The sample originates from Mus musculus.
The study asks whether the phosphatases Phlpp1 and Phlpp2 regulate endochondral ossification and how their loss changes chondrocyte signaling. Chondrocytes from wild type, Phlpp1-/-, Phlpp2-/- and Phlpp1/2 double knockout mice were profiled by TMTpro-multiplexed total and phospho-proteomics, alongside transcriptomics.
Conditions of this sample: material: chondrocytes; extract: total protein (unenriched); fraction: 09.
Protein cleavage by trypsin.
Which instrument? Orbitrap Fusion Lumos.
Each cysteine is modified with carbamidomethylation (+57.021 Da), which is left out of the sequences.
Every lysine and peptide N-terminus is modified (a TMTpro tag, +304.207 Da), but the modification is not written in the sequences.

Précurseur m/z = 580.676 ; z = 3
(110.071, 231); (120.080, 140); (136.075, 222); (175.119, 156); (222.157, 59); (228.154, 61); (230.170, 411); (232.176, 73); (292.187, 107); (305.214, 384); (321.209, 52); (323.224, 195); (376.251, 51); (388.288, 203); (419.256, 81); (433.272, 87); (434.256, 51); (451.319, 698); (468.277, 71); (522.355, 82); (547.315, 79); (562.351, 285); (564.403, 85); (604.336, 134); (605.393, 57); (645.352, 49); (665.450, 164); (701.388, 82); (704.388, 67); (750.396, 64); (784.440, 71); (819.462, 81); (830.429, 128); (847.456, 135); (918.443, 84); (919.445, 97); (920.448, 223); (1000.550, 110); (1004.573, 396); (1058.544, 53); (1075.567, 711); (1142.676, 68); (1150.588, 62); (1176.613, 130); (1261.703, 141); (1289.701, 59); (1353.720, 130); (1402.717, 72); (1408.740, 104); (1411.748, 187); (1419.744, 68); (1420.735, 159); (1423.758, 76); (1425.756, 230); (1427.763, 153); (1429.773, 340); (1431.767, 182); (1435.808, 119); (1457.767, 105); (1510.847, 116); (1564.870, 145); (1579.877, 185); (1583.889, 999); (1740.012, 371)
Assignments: 451.319 is y1 | 564.403 is y2 | 665.450 is y3 | 433.272 is b1 | 847.456 is b4 | 1075.567 is b6 | 1176.613 is b7 | 1289.701 is b8 | 645.352 is b8++ | 701.388 is b3-NH3 | 830.429 is b4-NH3 | 1058.544 is b6-NH3 | 819.462 is a4 | 1261.703 is a8 | 1740.012 is parent | 305.214 is whole tag
Candidates, best first:
1. QREEIDTLK, probability 0.99
Modifications: only the fixed ones
Chemical formula: C63[13C]14H132N16[15N]4O24
Theoretical neutral mass: 1739.0074 Da
Explained intensity: 31%
Bonds covered: 5 of 8
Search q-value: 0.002
Organism: Mus musculus
Observed mass: 1739.006 Da